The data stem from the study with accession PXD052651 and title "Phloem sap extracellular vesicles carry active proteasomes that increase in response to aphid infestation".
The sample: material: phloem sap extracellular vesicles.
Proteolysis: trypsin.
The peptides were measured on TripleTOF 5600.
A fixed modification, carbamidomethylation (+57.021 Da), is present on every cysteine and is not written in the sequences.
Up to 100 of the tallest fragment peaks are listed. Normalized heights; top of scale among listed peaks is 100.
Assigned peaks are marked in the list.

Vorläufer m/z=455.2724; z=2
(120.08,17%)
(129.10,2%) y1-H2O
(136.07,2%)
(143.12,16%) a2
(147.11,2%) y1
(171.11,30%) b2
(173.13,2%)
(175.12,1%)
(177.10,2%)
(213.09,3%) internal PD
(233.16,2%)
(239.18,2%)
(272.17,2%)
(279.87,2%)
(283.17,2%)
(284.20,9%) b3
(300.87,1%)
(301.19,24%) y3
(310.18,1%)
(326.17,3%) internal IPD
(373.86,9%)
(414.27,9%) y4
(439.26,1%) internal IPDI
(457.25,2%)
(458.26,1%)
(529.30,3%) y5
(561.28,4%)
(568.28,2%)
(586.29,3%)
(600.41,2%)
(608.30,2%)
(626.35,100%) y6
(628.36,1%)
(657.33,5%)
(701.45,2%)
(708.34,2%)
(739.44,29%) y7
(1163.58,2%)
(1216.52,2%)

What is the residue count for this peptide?
9 residues in total.

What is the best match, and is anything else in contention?
AVIPDIPGK
Match confidence: firm

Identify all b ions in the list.
b2 and b3.

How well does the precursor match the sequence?
Theory gives m/z 455.2738; the error is then -3.2 ppm.

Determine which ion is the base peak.
Peak m/z 626.35 -> y6: the last 6 residues (PDIPGK), charge 1+.